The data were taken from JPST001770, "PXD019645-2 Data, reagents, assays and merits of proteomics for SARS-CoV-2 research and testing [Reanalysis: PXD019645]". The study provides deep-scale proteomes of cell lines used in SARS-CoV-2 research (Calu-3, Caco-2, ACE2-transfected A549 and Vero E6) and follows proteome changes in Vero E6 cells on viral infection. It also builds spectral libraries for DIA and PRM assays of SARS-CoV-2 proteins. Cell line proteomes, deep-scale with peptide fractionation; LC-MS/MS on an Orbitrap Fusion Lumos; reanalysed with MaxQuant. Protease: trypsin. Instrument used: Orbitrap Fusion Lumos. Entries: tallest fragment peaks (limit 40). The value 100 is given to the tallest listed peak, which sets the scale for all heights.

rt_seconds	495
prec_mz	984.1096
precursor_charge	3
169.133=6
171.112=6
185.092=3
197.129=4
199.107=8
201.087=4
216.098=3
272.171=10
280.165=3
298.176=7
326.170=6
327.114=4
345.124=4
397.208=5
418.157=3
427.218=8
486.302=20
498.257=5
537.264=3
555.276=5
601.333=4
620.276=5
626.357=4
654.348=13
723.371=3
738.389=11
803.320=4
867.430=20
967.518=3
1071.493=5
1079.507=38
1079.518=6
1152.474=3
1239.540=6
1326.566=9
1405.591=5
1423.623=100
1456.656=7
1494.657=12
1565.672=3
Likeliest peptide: TPVEAGVSQSDAENAAPSC[Carbamidomethyl]PDEHDTLPR (0.99)
Modified residues: carbamidomethylation on C19
Theoretical neutral mass: 2949.3047 Da
Error: +0.8 ppm
Share of listed intensity explained: 93%
Bond coverage: 17 of 27
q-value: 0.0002
Order not fixed by the main ion series: T1-P2, S8-D11, A12-A15, P20-D21, T25-L26, P27-R28
Fragment assignments:
m/z 1423.62: y12
m/z 1079.51: y9
m/z 486.30: y4
m/z 867.43: y7
m/z 654.35: b7
m/z 1494.66: y13
m/z 738.39: y6
m/z 272.17: y2
m/z 1326.57: y11
m/z 199.11: b2
m/z 427.22: b4
m/z 1456.66: b15
m/z 298.18: b3
m/z 1239.54: y10
m/z 326.17: internal PVE
m/z 171.11: a2
m/z 169.13: internal PV-CO
m/z 498.26: b5
m/z 620.28: y10^2+
m/z 397.21: internal PVEA
m/z 555.28: b6
m/z 1071.49: b11
m/z 345.12: internal PSC[Carbamidomethyl]
m/z 601.33: y5
m/z 201.09: internal EA
m/z 327.11: internal PSC[Carbamidomethyl]-H2O
m/z 197.13: internal PV
m/z 216.10: internal SQ
m/z 537.26: b6-H2O
m/z 418.16: internal SQSD
m/z 723.37: b8-H2O
m/z 185.09: internal PS
m/z 280.17: b3-H2O